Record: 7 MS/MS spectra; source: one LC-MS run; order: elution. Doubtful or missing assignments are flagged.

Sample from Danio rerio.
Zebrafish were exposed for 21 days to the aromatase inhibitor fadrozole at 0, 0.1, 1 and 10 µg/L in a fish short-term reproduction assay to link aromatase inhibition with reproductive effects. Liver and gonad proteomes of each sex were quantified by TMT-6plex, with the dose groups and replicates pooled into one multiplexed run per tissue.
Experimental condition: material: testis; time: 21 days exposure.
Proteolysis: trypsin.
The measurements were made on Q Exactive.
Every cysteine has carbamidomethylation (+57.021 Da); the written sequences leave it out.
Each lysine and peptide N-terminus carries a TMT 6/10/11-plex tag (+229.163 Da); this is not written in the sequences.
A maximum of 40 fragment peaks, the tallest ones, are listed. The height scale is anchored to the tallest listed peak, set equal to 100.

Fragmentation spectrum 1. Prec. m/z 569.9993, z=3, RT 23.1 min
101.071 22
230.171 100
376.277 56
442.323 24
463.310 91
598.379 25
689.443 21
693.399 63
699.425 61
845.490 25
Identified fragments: 376.277 [y1 +K] | 463.310 [y2 +S] | 693.399 [y4 +TE] | 442.323 [b2 +VI] | 845.490 [b6] | 598.379 [b4-H2O] | 699.425 [b5-H2O] | 101.071 [Imm-Q] | 230.171 [intact tag]
Assignment: VISSTQAVTESK (confidence 90%)
Modifications: only the fixed ones
Intensity explained: 96%
Stretches of unproven order: V1-I2, S3-Q6, A7-V8, T9-E10

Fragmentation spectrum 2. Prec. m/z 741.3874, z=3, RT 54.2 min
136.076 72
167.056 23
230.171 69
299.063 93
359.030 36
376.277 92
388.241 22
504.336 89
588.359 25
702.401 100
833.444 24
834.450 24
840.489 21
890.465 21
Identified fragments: 376.277 [y1 +K] | 504.336 [y2 +Q] | 388.241 [b2 +SA] | 588.359 [b4 +LS] | 702.401 [b5 +N] | 833.444 [b6 +M] | 890.465 [b7 +G] | 136.076 [Imm-Y] | 230.171 [intact tag] | 834.450 [b6 M+1]
Assignment: SALSNMGSQYSSYLQK (confidence 90%)
Modifications: only the fixed ones
Intensity explained: 76%
Stretches of unproven order: S1-A2, L3-S4, S8-L14

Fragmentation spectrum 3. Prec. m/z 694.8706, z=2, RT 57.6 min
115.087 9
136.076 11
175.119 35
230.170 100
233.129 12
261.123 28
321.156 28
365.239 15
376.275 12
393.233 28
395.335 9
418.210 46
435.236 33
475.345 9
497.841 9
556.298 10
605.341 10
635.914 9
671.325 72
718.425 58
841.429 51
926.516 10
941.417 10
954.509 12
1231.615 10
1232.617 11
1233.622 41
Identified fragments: 175.119 [y1 +R] | 435.236 [y3 +PY] | 605.341 [y5 +GL] | 718.425 [y6 +L] | 393.233 [b1 +Y] | 556.298 [b2 +Y] | 671.325 [b3 +D] | 841.429 [b5 +LG] | 954.509 [b6 +L] | 321.156 [y2-NH3] | 418.210 [y3-NH3] | 365.239 [a1] | 926.516 [a6] | 233.129 [int. PY-CO] | 261.123 [int. PY] | 136.076 [Imm-Y] | 230.170 [intact tag]
Assignment: YYDLGLPYR (confidence 99%)
Modifications: only the fixed ones
Intensity explained: 81%
Stretches of unproven order: P7-Y8

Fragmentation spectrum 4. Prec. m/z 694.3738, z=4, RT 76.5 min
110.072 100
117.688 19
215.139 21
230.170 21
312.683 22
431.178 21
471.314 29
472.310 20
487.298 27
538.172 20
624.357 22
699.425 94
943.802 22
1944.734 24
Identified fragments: 487.298 [y4] | 624.357 [y5 +H] | 312.683 [y5 2+] | 471.314 [b2 +LQ] | 699.425 [b4 +VE] | 215.139 [int. IT] | 431.178 [int. TDVD] | 110.072 [Imm-H] | 230.170 [intact tag]
Assignment: LQVEHTVTEEITDVDLVHAQLR (confidence 60%)

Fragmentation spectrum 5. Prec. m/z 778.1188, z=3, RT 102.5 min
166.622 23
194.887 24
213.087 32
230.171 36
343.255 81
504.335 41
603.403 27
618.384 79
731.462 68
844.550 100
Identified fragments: 504.335 [y2 +QK] | 603.403 [y3 +V] | 618.384 [b3 +FIQ] | 731.462 [b4 +L] | 844.550 [b5 +L] | 213.087 [int. PD] | 230.171 [intact tag]
Assignment: FIQLLPDTSADSVLVQK (confidence 90%)
Modifications: only the fixed ones
Intensity explained: 75%
Stretches of unproven order: F1-Q3, P6-L14, Q16-K17

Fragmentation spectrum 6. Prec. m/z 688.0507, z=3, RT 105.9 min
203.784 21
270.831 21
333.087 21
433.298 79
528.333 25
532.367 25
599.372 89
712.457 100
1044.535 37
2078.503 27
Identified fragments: 433.298 [y2 +GK] | 532.367 [y3 +V] | 528.333 [b3 +ALN] | 599.372 [b4 +A] | 712.457 [b5 +L] | 1044.535 [b8 +CDG] | 333.087 [int. CDG]
Assignment: ALNALCDGLMLEVGK (confidence 90%)
Modifications: only the fixed ones
Intensity explained: 84%
Stretches of unproven order: A1-N3, C6-G8, L9-E12, G14-K15

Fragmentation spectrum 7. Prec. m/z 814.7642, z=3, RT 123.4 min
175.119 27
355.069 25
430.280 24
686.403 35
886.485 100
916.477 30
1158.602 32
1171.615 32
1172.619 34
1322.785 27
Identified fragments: 175.119 [y1 +R] | 916.477 [y8] | 1158.602 [y10 +LE] | 686.403 [b4] | 886.485 [b6 +AE] | 1171.615 [b9 +LGD] | 1172.619 [b9 M+1]
Assignment: LSQQAELGDILEEIEDLAAR (confidence 90%)
Modifications: only the fixed ones
Intensity explained: 79%
Stretches of unproven order: L1-Q4, A5-E6, L7-D9, L11-E12, E13-A19